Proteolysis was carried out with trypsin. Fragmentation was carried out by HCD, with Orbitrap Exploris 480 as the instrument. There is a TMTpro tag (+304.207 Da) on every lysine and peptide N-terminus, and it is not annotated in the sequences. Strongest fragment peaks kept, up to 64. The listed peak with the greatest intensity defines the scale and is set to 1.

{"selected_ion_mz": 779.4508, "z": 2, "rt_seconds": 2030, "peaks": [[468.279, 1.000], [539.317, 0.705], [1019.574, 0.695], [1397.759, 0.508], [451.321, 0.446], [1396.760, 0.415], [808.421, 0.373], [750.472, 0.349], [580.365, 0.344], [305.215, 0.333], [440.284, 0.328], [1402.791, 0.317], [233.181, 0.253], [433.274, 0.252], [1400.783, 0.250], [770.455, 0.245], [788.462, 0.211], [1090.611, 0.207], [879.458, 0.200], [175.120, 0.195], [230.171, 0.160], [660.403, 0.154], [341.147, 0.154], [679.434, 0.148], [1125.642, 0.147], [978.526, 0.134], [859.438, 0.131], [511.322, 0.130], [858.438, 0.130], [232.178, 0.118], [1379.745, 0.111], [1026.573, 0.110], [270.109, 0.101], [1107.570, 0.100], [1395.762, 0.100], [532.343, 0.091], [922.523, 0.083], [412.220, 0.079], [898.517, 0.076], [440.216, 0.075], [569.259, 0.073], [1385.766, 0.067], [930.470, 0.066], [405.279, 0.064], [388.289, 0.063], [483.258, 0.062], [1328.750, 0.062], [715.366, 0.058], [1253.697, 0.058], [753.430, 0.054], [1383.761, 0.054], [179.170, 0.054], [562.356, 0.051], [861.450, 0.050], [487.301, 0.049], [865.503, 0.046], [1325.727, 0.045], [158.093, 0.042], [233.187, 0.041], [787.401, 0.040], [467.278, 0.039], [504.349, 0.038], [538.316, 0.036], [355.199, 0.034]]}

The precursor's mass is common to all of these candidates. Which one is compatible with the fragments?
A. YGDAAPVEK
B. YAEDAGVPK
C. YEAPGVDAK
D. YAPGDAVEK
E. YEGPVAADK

Choice D, YAPGDAVEK. For the b and y ions, the match counts are 8 for A, 6 for B, 4 for C, 14 for D and 4 for E.

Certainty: high
Annotated peaks: {"y1": 451.321, "y2": 580.365, "y3": 679.434, "y4": 750.472, "y5": 865.503, "y6": 922.523, "y7": 1019.574, "y8": 1090.611, "b1": 468.279, "b2": 539.317, "b5": 808.421, "b6": 879.458, "b7": 978.526, "b8": 1107.570, "y2-H2O": 562.356, "b6-H2O": 861.450, "a1": 440.284, "a2": 511.322, "internal-PGD": 270.109, "internal-APGD": 341.147, "internal-PGDAV": 440.216, "internal-PGDAVE": 569.259, "cleaved tag": 305.215}